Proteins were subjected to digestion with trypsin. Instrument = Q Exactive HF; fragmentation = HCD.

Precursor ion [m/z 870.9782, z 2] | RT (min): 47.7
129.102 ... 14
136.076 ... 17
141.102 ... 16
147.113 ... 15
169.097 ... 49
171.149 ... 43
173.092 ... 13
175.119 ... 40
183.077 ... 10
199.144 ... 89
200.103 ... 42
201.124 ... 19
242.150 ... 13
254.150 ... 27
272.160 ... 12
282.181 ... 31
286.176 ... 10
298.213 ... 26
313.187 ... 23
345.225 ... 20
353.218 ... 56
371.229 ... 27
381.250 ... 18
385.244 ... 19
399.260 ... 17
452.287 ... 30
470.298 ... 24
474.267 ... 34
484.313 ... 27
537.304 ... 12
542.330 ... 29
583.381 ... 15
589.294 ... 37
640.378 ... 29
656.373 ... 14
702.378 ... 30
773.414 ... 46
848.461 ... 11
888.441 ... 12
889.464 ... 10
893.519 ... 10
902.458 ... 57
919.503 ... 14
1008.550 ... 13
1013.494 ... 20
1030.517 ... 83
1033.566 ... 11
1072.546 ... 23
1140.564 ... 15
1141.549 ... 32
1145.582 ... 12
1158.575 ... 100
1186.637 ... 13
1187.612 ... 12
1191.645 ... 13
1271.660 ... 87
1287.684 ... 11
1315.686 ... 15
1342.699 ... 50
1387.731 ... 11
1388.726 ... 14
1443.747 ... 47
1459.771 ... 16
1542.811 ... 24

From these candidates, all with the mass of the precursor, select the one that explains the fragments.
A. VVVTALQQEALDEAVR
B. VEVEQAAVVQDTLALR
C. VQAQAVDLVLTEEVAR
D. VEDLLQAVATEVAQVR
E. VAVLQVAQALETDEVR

Answer: A

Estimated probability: 99%
Peaks accounted for: 175.119 y1, 345.225 y3, 474.267 y4, 589.294 y5, 702.378 y6, 773.414 y7, 902.458 y8, 1030.517 y9, 1158.575 y10, 1271.660 y11, 1342.699 y12, 1443.747 y13, 1542.811 y14, 199.144 b2, 298.213 b3, 399.260 b4, 470.298 b5, 583.381 b6, 1013.494 y9-NH3, 1140.564 y10-H2O, 1141.549 y10-NH3, 381.250 b4-H2O, 452.287 b5-H2O, 171.149 a2, 173.092 int TA, 201.124 int VT, 242.150 int LQ, 254.150 int VTA-H2O, 272.160 int VTA, 286.176 int TAL, 313.187 int ALQ, 371.229 int VVTA, 385.244 int VTAL